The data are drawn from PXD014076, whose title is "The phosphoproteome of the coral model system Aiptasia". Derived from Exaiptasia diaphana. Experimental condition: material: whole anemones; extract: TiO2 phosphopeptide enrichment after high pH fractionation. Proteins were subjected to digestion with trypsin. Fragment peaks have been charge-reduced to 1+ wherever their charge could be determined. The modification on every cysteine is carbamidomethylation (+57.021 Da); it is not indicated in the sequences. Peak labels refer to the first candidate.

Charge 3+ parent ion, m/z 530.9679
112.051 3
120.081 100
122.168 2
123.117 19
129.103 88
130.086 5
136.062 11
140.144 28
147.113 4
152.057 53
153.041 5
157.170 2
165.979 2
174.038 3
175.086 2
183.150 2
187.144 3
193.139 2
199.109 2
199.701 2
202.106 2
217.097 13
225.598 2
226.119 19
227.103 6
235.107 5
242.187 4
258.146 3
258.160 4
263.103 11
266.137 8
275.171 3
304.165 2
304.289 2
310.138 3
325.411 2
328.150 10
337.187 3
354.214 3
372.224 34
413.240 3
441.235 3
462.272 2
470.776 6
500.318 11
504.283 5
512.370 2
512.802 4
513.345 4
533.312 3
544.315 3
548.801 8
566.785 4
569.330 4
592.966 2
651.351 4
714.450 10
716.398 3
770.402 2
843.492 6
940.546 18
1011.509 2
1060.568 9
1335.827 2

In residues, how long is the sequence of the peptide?
13 amino acid residues.

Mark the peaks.
147.113 y1
275.171 y2
372.224 y3
500.318 y4
714.450 y6
843.492 y7
940.546 y8
470.776 y8(2+)
544.315 y9(2+)
263.103 b2
504.283 b4
651.351 b5
129.103 y1-H2O
130.086 y1-NH3
258.146 y2-NH3
354.214 y3-H2O
413.240 y7-H2O(2+)
235.107 a2
310.138 internal PET-H2O
328.150 internal PET
441.235 internal PETI
569.330 internal PETIK
120.081 imm F

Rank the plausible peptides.
FDIKFPETIKPQK (confidence 99%)

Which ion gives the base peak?
m/z 120.081 is due to imm F, that is, the immonium ion of phenylalanine.

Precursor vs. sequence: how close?
The deviation from the calculated m/z of 530.9679 is +0.1 ppm.

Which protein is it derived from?
DnaJ homolog subfamily A member 1 (A0A913XKV8), residues 327 to 339.

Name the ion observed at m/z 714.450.
m/z 714.450 is y6: the last 6 residues (TIKPQK), charge 1+.